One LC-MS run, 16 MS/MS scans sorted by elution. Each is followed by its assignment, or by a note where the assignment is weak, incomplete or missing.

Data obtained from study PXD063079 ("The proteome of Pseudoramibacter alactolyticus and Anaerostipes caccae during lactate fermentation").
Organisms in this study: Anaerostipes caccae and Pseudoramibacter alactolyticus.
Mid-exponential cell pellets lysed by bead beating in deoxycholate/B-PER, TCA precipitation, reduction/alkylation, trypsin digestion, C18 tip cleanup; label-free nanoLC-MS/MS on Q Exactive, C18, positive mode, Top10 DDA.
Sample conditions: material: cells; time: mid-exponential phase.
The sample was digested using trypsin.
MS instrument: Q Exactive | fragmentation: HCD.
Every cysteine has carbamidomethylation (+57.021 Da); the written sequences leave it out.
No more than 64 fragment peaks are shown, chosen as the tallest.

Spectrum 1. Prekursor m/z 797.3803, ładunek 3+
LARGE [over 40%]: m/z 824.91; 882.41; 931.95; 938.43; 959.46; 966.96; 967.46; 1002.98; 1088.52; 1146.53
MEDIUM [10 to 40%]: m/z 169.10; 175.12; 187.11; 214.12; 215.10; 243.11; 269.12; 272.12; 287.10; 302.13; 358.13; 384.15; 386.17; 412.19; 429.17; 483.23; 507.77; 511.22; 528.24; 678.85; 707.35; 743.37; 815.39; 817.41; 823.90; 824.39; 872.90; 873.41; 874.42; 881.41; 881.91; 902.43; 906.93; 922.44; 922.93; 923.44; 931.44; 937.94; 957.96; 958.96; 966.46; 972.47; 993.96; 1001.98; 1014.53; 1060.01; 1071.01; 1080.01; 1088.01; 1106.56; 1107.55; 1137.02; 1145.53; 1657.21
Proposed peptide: unidentified

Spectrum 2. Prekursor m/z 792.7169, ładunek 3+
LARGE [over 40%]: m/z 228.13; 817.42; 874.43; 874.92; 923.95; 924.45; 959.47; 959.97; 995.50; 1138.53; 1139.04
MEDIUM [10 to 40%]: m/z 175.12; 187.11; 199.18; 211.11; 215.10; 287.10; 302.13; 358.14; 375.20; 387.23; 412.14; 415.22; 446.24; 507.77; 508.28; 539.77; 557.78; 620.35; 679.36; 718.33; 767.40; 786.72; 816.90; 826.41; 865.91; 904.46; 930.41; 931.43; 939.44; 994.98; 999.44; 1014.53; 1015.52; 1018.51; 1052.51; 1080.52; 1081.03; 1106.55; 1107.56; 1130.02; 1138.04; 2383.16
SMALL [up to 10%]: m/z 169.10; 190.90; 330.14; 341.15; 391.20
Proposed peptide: VDGNAAVDFENIDKAPEERER selected as M+2 0.80; or VDGN[Deamidated]AAVDFENIDKAPEERER selected as M+1 0.20
The 1 Da shift has two readings: isotope or deamidation.
Source protein: Elongation factor Tu (tuf, B0MHF0)
Location: 40-60
Fragment matches for the leading candidate: [(175.12, "y1"), (187.11, "a2"), (215.10, "b2"), (287.10, "internal DGN"), (358.14, "internal DGNA"), (507.77, "y8++"), (508.28, "y8++ isotope"), (816.90, "y13++"), (865.91, "y14-NH3++"), (874.43, "y14++"), (874.92, "y14++ isotope"), (923.95, "y15++"), (924.45, "y15++ isotope"), (959.47, "y16++"), (959.97, "y16++ isotope"), (994.98, "y17++"), (1014.53, "y8"), (1080.52, "y19++"), (1081.03, "y19++ isotope"), (1138.04, "y20++"), (1138.53, "y20++ isotope")]

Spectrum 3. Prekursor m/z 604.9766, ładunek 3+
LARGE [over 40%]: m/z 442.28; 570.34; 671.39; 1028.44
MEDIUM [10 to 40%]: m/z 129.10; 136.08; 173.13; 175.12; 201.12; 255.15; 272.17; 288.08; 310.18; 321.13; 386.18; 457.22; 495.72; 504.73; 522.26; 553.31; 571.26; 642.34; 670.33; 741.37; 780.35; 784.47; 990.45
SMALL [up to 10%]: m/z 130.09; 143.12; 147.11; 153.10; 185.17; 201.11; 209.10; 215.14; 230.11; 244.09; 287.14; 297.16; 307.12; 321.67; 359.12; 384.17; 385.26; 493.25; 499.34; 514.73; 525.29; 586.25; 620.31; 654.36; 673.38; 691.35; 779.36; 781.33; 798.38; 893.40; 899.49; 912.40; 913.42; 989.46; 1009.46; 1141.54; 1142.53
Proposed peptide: TFHAGGVAGDDITQGLPR selected as M+1 0.99
Share of listed intensity explained: 65%
Bond coverage: 14 of 17
Source protein: DNA-directed RNA polymerase subunit beta' (rpoC, B0MHE6)
Location: 928-945
Fragment matches: [(175.12, "y1"), (209.10, "internal HA"), (215.14, "internal IT"), (230.11, "internal TQ"), (244.09, "internal AGD"), (255.15, "y2-NH3"), (272.17, "y2"), (287.14, "internal TQG"), (288.08, "internal GDD"), (359.12, "internal AGDD"), (385.26, "y3"), (386.18, "b3"), (442.28, "y4"), (457.22, "b4"), (514.73, "b11++"), (553.31, "y5-NH3"), (570.34, "y5"), (571.26, "b6"), (642.34, "a7"), (654.36, "y6-NH3"), (670.33, "b7"), (671.39, "y6"), (741.37, "b8"), (784.47, "y7"), (798.38, "b9"), (899.49, "y8"), (913.42, "b10"), (1028.44, "b11"), (1141.54, "b12"), (1142.53, "b12 isotope")]

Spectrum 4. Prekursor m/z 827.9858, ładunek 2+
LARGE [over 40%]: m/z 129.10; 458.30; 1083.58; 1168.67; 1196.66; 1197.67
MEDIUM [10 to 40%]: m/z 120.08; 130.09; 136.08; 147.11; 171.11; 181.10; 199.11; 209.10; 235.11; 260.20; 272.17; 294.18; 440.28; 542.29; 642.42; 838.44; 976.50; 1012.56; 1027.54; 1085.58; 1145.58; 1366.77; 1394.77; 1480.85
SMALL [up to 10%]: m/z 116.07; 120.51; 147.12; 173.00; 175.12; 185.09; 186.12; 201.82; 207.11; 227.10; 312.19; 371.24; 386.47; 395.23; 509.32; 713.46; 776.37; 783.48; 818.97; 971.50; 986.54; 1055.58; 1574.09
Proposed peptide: ITDENRLVAALPTLK selected as M+1 0.90
Share of listed intensity explained: 70%
Bond coverage: 6 of 14
Source protein: Phosphoglycerate kinase (pgk, B0MGD2)
Location: 32-46
Fragment matches: [(129.10, "y1-H2O"), (130.09, "y1-NH3"), (147.11, "y1"), (171.11, "internal VA"), (181.10, "internal PT-H2O"), (199.11, "internal PT"), (260.20, "y2"), (294.18, "internal LPT-H2O"), (312.19, "internal LPT"), (440.28, "y4-H2O"), (458.30, "y4"), (542.29, "b10++"), (642.42, "y6"), (713.46, "y7"), (818.97, "precursor-NH3++"), (1012.56, "b9"), (1055.58, "a10"), (1083.58, "b10"), (1168.67, "a11"), (1196.66, "b11"), (1197.67, "b11 isotope"), (1366.77, "a13"), (1394.77, "b13")]

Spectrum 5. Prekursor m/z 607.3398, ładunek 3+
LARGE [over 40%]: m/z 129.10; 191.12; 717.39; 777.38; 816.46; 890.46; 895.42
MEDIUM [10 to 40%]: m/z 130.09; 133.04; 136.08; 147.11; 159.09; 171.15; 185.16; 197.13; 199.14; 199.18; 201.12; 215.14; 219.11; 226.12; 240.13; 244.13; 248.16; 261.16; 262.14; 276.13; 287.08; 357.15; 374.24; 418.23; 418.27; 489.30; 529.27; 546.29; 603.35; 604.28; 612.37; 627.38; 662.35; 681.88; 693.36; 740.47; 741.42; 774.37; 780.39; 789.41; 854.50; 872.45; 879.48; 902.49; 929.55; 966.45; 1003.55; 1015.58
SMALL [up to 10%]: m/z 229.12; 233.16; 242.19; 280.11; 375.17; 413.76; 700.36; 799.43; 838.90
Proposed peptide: KEFGSIDILVNNAGITK selected as M+1 0.99
Share of listed intensity explained: 49%
Bond coverage: 10 of 16
Source protein: 3-oxoacyl-[acyl-carrier-protein] reductase (fabG, B0MI41)
Location: 78-94
Fragment matches: [(129.10, "y1-H2O"), (130.09, "y1-NH3"), (147.11, "y1"), (197.13, "internal IT-H2O"), (201.12, "y4-NH3++"), (215.14, "internal IT"), (229.12, "internal ID"), (240.13, "b2-H2O"), (248.16, "y2"), (357.15, "internal NNAG"), (418.27, "y4"), (489.30, "y5"), (603.35, "y6"), (662.35, "b6"), (700.36, "y7-NH3"), (717.39, "y7"), (777.38, "b7"), (799.43, "y8-NH3"), (816.46, "y8"), (872.45, "b8-H2O"), (890.46, "b8"), (929.55, "y9"), (1003.55, "b9")]

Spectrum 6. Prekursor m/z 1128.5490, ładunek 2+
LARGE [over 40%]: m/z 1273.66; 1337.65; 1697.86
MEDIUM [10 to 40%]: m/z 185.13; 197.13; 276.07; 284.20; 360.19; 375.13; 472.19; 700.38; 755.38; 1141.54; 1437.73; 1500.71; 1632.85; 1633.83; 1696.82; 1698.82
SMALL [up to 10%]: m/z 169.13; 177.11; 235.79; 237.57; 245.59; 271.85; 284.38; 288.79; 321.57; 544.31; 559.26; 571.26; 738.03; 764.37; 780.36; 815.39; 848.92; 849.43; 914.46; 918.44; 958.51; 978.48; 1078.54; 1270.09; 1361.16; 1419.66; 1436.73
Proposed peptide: IAVCDPVYPVYVDTNVM[Oxidation]AGR selected as M+1 0.90
Share of listed intensity explained: 55%
Bond coverage: 8 of 19
Source protein: LL-diaminopimelate aminotransferase (dapL, B0M8Z2)
Location: 125-144
Fragment matches: [(185.13, "b2"), (284.20, "b3"), (360.19, "internal PVY"), (375.13, "internal VCD"), (472.19, "internal VCDP"), (559.26, "b5"), (700.38, "y7-CH4SO"), (755.38, "b7"), (764.37, "y7"), (848.92, "y15++"), (849.43, "y15++ isotope"), (918.44, "b8"), (978.48, "y9"), (1141.54, "y10"), (1273.66, "y12-CH4SO"), (1337.65, "y12"), (1500.71, "y13"), (1696.82, "y15")]

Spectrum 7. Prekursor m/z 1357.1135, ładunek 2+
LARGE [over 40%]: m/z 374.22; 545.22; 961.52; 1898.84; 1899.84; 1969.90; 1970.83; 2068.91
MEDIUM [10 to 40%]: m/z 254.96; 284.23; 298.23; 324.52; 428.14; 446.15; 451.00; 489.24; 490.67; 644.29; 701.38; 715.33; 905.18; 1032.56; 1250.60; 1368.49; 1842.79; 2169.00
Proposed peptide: SGDADVVVAGGCENMSMAPYVLDQAR selected as M+1 0.65; or SGDADVVVAGGCEN[Deamidated]MSMAPYVLDQAR 0.20
The 1 Da shift has two readings: isotope or deamidation.
Source protein: Acetyl-CoA acetyltransferase (ANACAC_00256, B0M9N4)
Location: 105-130
Fragment matches for the leading candidate: [(374.22, "y3"), (428.14, "b5-H2O"), (446.15, "b5"), (489.24, "y4"), (545.22, "b6"), (644.29, "b7"), (961.52, "y8"), (1032.56, "y9"), (1250.60, "y11"), (1898.84, "y17"), (1899.84, "y17 isotope"), (2068.91, "y19")]

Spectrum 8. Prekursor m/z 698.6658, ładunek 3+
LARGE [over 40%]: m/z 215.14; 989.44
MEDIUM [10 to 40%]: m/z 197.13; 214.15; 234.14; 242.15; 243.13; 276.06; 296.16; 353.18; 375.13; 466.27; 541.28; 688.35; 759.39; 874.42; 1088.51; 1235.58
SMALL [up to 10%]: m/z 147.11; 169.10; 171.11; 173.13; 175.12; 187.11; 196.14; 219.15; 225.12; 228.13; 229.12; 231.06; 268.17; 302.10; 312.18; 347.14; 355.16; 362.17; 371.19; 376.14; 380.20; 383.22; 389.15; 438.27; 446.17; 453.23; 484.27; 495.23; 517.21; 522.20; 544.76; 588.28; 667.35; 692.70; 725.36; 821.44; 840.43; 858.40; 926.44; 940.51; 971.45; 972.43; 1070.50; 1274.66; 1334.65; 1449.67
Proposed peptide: ELAGLCDVFVN[Deamidated]DAFGTAHR selected as M+1 0.90
Share of listed intensity explained: 78%
Bond coverage: 15 of 18
Source protein: Phosphoglycerate kinase (pgk, B0MGD2)
Location: 136-154
Fragment matches: [(171.11, "internal GL"), (175.12, "y1"), (215.14, "a2"), (225.12, "b2-H2O"), (231.06, "internal N[Deamidated]D"), (242.15, "internal LAG"), (243.13, "b2"), (276.06, "internal CD"), (296.16, "b3-H2O"), (302.10, "internal N[Deamidated]DA"), (312.18, "y2"), (353.18, "b4-H2O"), (362.17, "internal DVF"), (371.19, "b4"), (375.13, "internal CDV"), (380.20, "y7++"), (383.22, "y3"), (389.15, "internal LCD"), (446.17, "internal GLCD"), (466.27, "b5-H2O"), (484.27, "b5"), (495.23, "y9++"), (522.20, "internal CDVF"), (541.28, "y5"), (544.76, "y10++"), (688.35, "y6"), (725.36, "y13++"), (759.39, "y7"), (858.40, "b8"), (874.42, "y8"), (971.45, "y9-H2O"), (972.43, "y9-NH3"), (989.44, "y9"), (1070.50, "y10-H2O"), (1088.51, "y10"), (1235.58, "y11"), (1334.65, "y12"), (1449.67, "y13")]

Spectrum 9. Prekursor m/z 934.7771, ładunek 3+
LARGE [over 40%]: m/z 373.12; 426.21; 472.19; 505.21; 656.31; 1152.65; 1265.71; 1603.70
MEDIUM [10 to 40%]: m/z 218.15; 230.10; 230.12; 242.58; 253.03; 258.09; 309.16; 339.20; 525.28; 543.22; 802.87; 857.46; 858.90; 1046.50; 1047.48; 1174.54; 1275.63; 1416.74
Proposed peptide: GVWTVPCDVALPCATQNELDIEDAK selected as M+1 0.90
Share of listed intensity explained: 43%
Bond coverage: 6 of 24
Source protein: Glutamate dehydrogenase (ANACAC_03049, B0MHT7)
Location: 326-350
Fragment matches: [(218.15, "y2"), (373.12, "internal PCD"), (426.21, "b4-H2O"), (525.28, "b5-H2O"), (543.22, "internal PCDVA"), (858.90, "y15++"), (1046.50, "y9"), (1174.54, "y10"), (1275.63, "y11"), (1603.70, "y14")]

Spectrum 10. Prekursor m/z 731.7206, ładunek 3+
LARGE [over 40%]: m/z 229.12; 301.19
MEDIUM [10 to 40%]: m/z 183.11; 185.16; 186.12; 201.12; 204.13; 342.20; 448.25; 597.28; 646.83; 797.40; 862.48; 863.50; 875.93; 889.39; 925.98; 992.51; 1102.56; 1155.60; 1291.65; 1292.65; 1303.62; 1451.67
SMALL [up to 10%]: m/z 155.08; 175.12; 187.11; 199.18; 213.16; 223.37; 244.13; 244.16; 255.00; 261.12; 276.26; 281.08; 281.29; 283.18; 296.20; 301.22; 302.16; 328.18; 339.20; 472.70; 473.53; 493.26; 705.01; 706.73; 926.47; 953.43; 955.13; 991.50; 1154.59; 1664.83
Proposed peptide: LDLVSAGMIHYEPFGIFPGK selected as M+2 0.90
Share of listed intensity explained: 56%
Bond coverage: 9 of 19
Source protein: Lipoprotein (ANACAC_03042, B0MHT0)
Location: 98-117
Fragment matches: [(155.08, "internal PG"), (185.16, "internal LV-CO"), (186.12, "y2-H2O"), (187.11, "y2-NH3"), (201.12, "a2"), (204.13, "y2"), (213.16, "internal LV"), (229.12, "b2"), (283.18, "y3-H2O"), (301.19, "y3"), (328.18, "internal DLV"), (342.20, "b3"), (448.25, "y4"), (862.48, "y8"), (875.93, "y16++"), (1154.59, "y10"), (1155.60, "y10 isotope"), (1291.65, "y11"), (1292.65, "y11 isotope")]

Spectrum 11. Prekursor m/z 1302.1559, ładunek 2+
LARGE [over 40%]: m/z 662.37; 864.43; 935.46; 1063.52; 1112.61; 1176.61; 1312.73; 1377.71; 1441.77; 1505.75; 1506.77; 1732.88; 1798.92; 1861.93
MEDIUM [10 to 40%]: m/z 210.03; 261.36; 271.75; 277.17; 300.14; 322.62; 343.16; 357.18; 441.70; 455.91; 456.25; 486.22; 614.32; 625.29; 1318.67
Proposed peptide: IENVEGVENIESIIQASDGIM[Oxidation]VAR selected as M+1 0.90
Share of listed intensity explained: 67%
Bond coverage: 10 of 23
Source protein: Pyruvate kinase (pyk, B0M9Z8)
Location: 228-251
Fragment matches: [(357.18, "b3"), (456.25, "b4"), (486.22, "internal ENIE"), (625.29, "b6-NH3"), (662.37, "y6"), (864.43, "y8"), (935.46, "y9"), (1063.52, "y10"), (1112.61, "y11-CH4SO"), (1176.61, "y11"), (1441.77, "y14-CH4SO"), (1505.75, "y14"), (1506.77, "y14 isotope"), (1732.88, "y16"), (1861.93, "y17")]

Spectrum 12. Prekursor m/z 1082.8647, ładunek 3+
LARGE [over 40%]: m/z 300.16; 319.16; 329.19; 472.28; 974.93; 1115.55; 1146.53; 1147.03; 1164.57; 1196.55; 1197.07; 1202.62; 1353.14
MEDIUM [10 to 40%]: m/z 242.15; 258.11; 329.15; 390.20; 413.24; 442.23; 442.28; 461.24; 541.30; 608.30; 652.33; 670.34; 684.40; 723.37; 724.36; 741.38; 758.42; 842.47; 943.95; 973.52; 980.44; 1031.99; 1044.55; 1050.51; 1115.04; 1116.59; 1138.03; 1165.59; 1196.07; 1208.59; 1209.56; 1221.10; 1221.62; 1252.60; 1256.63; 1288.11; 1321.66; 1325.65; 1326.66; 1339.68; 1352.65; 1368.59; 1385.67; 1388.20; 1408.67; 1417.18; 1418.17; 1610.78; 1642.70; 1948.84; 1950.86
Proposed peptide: EGIIQEALVETIGCSGM[Oxidation]THSAAMASEILPGR selected as M+2 0.98
Share of listed intensity explained: 53%
Bond coverage: 16 of 30
Source protein: NIF system FeS cluster assembly NifU N-terminal domain-containing protein (ANACAC_01372, B0MCT0)
Location: 64-94
Fragment matches: [(242.15, "internal IQ"), (258.11, "internal QE"), (300.16, "b3"), (329.15, "internal QEA"), (329.19, "y3"), (413.24, "b4"), (442.23, "internal IQEA"), (442.28, "y4"), (541.30, "b5"), (652.33, "b6-H2O"), (670.34, "b6"), (684.40, "y6"), (723.37, "b7-H2O"), (724.36, "b7-NH3"), (741.38, "b7"), (842.47, "y8"), (973.52, "y9"), (974.93, "y19++"), (1044.55, "y10"), (1138.03, "y22-NH3++"), (1146.53, "y22++"), (1147.03, "y22++ isotope"), (1165.59, "b11-H2O"), (1196.07, "y23++"), (1202.62, "y12"), (1252.60, "y24++"), (1288.11, "y25++"), (1321.66, "y13-H2O"), (1339.68, "y13"), (1352.65, "y26++"), (1353.14, "y26++ isotope"), (1948.84, "y19")]

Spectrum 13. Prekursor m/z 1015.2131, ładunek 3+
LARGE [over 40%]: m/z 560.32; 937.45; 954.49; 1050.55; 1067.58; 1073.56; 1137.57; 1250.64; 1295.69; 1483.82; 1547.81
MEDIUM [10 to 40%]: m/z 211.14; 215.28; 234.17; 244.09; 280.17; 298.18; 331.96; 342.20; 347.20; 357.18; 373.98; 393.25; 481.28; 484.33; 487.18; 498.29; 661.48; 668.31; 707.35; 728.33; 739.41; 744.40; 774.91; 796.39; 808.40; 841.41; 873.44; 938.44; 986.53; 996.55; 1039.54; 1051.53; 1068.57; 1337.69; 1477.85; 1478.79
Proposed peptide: LAGDAGAGDILLLDVTPLSLSIETM[Oxidation]GGVATR selected as M+1 0.99
Share of listed intensity explained: 69%
Bond coverage: 16 of 30
Source protein: Chaperone protein DnaK (dnaK, B0ME07)
Location: 353-383
Fragment matches: [(211.14, "internal PL"), (244.09, "internal AGD"), (280.17, "internal VTP-H2O"), (298.18, "internal VTP"), (342.20, "internal DIL"), (347.20, "y3"), (357.18, "b4"), (498.29, "internal PLSLS"), (560.32, "y6"), (707.35, "y7"), (728.33, "b9"), (744.40, "y8-CH4SO"), (808.40, "y8"), (841.41, "b10"), (937.45, "y9"), (954.49, "b11"), (986.53, "y10-CH4SO"), (1050.55, "y10"), (1067.58, "b12"), (1073.56, "y11-CH4SO"), (1137.57, "y11"), (1250.64, "y12"), (1295.69, "b14"), (1337.69, "y13"), (1483.82, "y15-CH4SO"), (1547.81, "y15")]

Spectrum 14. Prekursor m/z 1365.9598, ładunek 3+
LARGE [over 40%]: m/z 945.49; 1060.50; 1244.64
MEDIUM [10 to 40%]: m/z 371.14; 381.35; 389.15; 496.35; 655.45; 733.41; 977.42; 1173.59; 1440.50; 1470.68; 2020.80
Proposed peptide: EMQYLYTDGELFHFMDPETFDQIALDPDTIGDSLK selected as M+1 0.55
Fragment matches: [(371.14, "b3-H2O"), (389.15, "b3"), (733.41, "y7"), (945.49, "y9"), (1060.50, "y10"), (1173.59, "y11"), (1244.64, "y12")]

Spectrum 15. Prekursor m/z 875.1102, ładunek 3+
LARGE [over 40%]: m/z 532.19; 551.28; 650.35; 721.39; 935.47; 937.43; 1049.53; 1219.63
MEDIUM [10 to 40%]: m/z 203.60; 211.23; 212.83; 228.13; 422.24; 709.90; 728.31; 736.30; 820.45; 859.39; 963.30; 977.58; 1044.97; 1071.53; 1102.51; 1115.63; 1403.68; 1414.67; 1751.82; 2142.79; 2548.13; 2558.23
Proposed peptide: VSMPGMMDTILNLGLNDVAVEGFAK selected as M+1 0.90
Share of listed intensity explained: 45%
Bond coverage: 8 of 24
Source protein: Pyruvate, phosphate dikinase (ppdK, B0MAG9)
Location: 98-122
Fragment matches: [(228.13, "internal LN"), (422.24, "y4"), (551.28, "y5"), (650.35, "y6"), (721.39, "y7"), (820.45, "y8"), (935.47, "y9"), (1049.53, "y10"), (1219.63, "y12"), (1403.68, "b13")]

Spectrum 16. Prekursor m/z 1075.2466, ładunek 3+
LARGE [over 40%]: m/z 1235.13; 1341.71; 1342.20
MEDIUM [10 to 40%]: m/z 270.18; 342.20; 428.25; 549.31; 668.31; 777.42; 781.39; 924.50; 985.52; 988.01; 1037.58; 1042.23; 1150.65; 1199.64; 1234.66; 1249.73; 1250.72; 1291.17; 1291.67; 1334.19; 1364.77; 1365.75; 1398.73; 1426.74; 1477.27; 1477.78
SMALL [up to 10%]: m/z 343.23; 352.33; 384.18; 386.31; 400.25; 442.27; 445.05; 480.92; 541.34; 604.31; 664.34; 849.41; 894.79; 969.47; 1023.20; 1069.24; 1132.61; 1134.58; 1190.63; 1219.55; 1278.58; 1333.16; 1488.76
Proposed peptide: VGLTGLTIAENFRDEGGKDVLLFIDNIFR selected as M+1 0.70; or VGLTGLTIAEN[Deamidated]FRDEGGKDVLLFIDNIFR 0.30
The 1 Da shift has two readings: isotope or deamidation.
Source protein: ATP synthase subunit beta (atpD, B0MFM5)
Location: 224-252
Fragment matches for the leading candidate: [(270.18, "b3"), (428.25, "b5"), (541.34, "b6"), (549.31, "y4"), (664.34, "y5"), (777.42, "y6"), (924.50, "y7"), (1037.58, "y8"), (1069.24, "precursor-NH3+++"), (1134.58, "y19++"), (1150.65, "y9"), (1199.64, "b12-NH3"), (1249.73, "y10"), (1250.72, "y10 isotope"), (1291.17, "y22++"), (1291.67, "y22++ isotope"), (1333.16, "y23-NH3++"), (1341.71, "y23++"), (1342.20, "y23++ isotope"), (1364.77, "y11"), (1426.74, "y25++"), (1477.27, "y26++"), (1477.78, "y26++ isotope")]